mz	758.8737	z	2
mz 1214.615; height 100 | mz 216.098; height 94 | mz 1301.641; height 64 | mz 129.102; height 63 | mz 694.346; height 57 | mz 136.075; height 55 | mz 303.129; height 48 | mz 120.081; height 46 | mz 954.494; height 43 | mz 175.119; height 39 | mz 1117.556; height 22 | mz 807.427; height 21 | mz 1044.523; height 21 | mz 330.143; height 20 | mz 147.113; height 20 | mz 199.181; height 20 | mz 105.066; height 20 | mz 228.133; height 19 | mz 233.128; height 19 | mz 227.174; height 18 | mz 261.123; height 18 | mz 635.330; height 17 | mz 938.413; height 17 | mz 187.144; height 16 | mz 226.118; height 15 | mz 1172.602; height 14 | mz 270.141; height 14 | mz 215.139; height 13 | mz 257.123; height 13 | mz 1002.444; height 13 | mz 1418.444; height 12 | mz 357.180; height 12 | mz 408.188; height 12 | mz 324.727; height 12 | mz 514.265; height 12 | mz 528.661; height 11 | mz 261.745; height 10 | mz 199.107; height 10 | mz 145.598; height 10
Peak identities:
- y1 +R, 175.119
- y6, 694.346
- y7 +I, 807.427
- y8 +F, 954.494
- y9 +Y, 1117.556
- y10 +P, 1214.615
- y11 +S, 1301.641
- b2 +SQ, 216.098
- b3 +S, 303.129
- int. IT-CO, 187.144
- int. IT, 215.139
- int. PY-CO, 233.128
- int. PY, 261.123
- int. PYF, 408.188
- imm. F, 120.081
- imm. Y, 136.075
ID: SQSPYFITFEAAR
Certainty: very high
PTMs: none
Bonds covered: 7 of 12
Observed mass: 1515.733 Da
Order not fixed by the main ion series: S1-Q2, T8-A12

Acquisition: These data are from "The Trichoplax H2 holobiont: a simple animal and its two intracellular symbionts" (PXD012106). Organism(s): Trichoplax sp. H2. FASP digestion of pooled Trichoplax (10 or 30 animals), 0.8-3 ug peptide, nanoLC 75 cm C18 column with 460 min gradient, Q Exactive Plus. Conditions of this sample: material: whole animals. The protease used was trypsin. Method used for fragmentation: HCD.